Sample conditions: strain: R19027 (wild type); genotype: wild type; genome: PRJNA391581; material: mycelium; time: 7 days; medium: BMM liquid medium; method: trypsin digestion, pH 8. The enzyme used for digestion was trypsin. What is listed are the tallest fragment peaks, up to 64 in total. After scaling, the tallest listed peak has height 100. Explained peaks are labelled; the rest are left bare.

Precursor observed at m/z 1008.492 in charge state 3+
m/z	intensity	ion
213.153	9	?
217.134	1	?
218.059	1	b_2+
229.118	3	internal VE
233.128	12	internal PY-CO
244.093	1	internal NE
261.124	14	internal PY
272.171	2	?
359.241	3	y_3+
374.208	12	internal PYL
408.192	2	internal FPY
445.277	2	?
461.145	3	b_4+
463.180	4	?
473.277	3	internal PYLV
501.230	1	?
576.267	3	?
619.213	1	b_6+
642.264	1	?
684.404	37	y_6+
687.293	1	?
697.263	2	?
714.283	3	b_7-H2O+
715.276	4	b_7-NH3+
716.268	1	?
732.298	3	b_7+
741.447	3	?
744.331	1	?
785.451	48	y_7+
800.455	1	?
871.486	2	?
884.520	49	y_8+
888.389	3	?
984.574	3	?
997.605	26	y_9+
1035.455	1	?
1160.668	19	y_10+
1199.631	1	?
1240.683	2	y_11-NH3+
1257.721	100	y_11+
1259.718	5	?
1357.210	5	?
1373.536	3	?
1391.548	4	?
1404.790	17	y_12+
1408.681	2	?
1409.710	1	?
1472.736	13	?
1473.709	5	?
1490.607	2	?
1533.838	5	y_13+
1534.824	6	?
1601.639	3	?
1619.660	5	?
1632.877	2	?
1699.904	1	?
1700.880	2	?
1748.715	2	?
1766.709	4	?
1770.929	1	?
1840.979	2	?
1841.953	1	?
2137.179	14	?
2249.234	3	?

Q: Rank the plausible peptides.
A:
* GC(cam)NEGTLGSGWGSGAVEFPYLVTPVEALR - secure

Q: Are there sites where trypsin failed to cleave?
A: The peptide contains none.